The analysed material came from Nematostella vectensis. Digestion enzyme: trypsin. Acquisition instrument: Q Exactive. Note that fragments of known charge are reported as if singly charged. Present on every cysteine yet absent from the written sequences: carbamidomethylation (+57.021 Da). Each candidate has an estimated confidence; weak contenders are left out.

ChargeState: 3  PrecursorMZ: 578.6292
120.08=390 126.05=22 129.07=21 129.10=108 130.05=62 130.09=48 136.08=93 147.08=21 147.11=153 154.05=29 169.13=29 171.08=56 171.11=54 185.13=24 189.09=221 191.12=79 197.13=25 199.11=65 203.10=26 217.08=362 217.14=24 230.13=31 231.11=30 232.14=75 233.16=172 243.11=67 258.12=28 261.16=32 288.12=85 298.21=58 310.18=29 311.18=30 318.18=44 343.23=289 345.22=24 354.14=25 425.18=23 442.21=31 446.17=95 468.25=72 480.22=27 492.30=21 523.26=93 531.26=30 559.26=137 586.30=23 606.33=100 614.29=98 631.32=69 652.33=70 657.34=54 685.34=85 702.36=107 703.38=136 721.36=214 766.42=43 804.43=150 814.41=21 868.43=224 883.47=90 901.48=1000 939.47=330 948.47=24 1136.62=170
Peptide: FLGAAGNAMPTSCIPVK (confidence 0.99)
Formula: C76H124N20O22S2 | Monoisotopic mass: 1732.8640 Da | Explained intensity: 58% | Cleavages seen: 9 of 16 | Protein match: UMOD/GP2/OIT3-like D8C domain-containing protein (NEMVEDRAFT_v1g239786, A7RPI5) | Residues whose order the peaks leave open: F1-L2, A4-N7, S12-I14, P15-V16
Identified fragments: 901.48 y8 | 120.08 Imm-F | 343.23 y3 | 189.09 int. TS | 233.16 a2 | 147.11 y1 | 804.43 y7 | 559.26 int. PTSCI | 703.38 y6 | 129.10 y1-H2O | 702.36 b8 | 614.29 b7-NH3 | 446.17 int. PTSC | 883.47 y8-H2O | 685.34 b8-NH3 | 631.32 b7 | 243.11 int. AGN | 199.11 int. PT | 171.08 int. TS-H2O | 171.11 int. LG | 130.09 y1-NH3 | 318.18 b3 | 261.16 b2 | 169.13 int. PV-CO | 197.13 int. PV | 129.07 int. GA